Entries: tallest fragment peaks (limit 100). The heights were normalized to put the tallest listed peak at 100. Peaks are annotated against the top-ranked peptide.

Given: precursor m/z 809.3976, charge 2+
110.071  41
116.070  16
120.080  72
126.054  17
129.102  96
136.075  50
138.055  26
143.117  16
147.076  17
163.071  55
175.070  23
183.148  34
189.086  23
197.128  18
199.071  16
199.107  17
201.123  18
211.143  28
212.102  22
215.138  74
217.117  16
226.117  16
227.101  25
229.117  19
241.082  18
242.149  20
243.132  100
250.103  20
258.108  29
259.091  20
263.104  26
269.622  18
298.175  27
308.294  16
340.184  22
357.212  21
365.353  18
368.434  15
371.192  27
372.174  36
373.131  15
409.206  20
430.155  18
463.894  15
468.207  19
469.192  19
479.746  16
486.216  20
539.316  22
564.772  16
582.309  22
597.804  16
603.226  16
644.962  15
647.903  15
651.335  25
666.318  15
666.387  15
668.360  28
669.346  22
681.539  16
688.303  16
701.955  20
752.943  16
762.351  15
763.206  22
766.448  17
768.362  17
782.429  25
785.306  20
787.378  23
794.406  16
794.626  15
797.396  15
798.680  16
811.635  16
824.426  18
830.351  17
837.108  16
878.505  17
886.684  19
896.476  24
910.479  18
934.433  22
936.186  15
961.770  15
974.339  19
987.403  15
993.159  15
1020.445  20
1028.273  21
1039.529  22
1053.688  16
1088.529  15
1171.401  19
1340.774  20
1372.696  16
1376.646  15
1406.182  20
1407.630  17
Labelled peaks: y2 = 163.071, a2 = 215.138, b2 = 243.132, y3 = 250.103, b3 = 372.174, b5 = 582.309, b6-18 = 651.335, b6 = 669.346, b7 = 782.429, b8 = 910.479, b9 = 1039.529
Best match: LEEPLSLQELDTSSG
Reliability: 99%
PTMs: none
Theoretical neutral mass: 1616.7781 Da
Precursor error: +1.6 ppm
Intensity explained: 18%
Backbone bonds with an ion: 9 of 14
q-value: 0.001
From protein: Coronin-1A (CORO1A, P31146)
Residues whose order the peaks leave open: L1-E2, P4-L5, L10-T12, S14-G15

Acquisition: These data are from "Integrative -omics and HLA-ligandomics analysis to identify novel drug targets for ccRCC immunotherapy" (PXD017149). Species of origin: Homo sapiens. Sample conditions: material: tumor tissue; clinical group: clear cell renal cell carcinoma; extract: HLA class II peptides (Tü39 and L243 immunoprecipitation). No protease was added before measurement. The instrument was LTQ Orbitrap, and the fragmentation method was HCD.